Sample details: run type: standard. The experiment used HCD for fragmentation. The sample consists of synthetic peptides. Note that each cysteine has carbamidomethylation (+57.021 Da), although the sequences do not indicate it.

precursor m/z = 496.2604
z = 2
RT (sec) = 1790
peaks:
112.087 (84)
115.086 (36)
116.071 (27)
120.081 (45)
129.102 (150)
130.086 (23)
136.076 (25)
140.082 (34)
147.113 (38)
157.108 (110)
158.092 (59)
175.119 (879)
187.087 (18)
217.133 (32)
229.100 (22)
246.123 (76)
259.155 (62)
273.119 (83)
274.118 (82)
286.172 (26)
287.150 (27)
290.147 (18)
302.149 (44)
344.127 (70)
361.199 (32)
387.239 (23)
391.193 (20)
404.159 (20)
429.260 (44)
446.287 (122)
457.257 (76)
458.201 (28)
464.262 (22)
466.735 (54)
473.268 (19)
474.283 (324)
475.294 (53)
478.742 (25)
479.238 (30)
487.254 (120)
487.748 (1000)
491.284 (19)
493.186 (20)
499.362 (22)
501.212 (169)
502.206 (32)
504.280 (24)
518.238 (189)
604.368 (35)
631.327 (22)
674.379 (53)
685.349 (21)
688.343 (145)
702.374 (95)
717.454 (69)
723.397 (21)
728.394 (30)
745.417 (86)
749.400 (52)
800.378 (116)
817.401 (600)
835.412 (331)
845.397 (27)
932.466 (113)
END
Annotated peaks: 112.087 [imm. R-17], 120.081 [imm. F], 157.108 [y1-18], 158.092 [y1-17], 175.119 [y1], 229.100 [PM internal], 273.119 [y2-17], 286.172 [b5^2], 287.150 [b2-17], 290.147 [y2], 344.127 [PMD internal], 361.199 [b3], 404.159 [y3-17], 446.287 [a4], 457.257 [b4-17], 474.283 [b4], 487.254 [precursor-18^2], 487.748 [precursor-17^2], 501.212 [y4-17], 518.238 [y4], 631.327 [y5], 674.379 [a6], 685.349 [b6-17], 688.343 [y6], 702.374 [b6], 800.378 [b7-17], 817.401 [b7], 835.412 [y7]
What it could be:
  RFGIPMDR	99%
Elemental formula: C43H70N14O11S
Theoretical neutral mass: 990.5069 Da
Error: -0.7 ppm
Explained intensity: 76%
Backbone bonds with an ion: 7 of 7
Order taken from the database: none